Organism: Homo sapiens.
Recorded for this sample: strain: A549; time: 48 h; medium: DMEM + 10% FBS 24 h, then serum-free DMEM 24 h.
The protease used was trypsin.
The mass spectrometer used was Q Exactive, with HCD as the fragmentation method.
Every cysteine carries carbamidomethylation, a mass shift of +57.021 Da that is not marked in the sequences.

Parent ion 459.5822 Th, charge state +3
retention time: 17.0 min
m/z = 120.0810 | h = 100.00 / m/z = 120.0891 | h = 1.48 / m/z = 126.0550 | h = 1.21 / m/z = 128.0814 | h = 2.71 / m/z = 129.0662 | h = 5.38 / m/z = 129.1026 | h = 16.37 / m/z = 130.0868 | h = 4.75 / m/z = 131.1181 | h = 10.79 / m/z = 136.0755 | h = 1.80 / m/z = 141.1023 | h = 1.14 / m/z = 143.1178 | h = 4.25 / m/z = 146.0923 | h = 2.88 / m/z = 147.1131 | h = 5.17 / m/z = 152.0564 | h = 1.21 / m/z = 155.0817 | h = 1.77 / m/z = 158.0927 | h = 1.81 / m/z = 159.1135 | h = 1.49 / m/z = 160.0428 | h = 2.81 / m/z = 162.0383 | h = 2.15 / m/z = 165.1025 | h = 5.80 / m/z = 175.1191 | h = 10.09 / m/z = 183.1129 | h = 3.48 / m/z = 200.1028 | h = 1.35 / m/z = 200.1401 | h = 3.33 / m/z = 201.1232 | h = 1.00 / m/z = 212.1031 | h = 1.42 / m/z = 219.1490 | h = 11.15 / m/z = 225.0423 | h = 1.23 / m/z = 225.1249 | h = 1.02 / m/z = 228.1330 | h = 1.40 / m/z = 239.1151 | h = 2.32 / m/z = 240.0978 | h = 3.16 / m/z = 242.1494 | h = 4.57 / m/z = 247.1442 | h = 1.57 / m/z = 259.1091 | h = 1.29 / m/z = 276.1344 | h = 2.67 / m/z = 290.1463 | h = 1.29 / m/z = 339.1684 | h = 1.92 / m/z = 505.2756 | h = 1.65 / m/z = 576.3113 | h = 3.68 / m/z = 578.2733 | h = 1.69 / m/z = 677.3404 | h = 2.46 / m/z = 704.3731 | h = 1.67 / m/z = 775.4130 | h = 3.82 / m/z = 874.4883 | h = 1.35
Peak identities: 175.1191 y_1+ +R; 290.1463 y_2+ +D; 505.2756 y_4+ +SK; 576.3113 y_5+ +A; 704.3731 y_6+ +Q; 775.4130 y_7+ +A; 874.4883 y_8+ +V; 247.1442 b_2+ +VF; 158.0927 y_1-NH3+; 219.1490 a_2+; 200.1028 int(AQ); 200.1401 int(QV-CO); 228.1330 int(QV); 276.1344 int(FQ); 120.0810 imm. F
Leading candidate: VFQQVAQASKDR - 99%
Mods: none; Chemical formula: C59H97N19O19; Error: +2.9 ppm; Share of listed intensity explained: 60%; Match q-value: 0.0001; Protein match: Plasminogen activator inhibitor 1 (SERPINE1, P05121); Taxon: Homo sapiens; Observed mass: 1375.725 Da; Residues the ladder does not order: V1-F2, S9-K10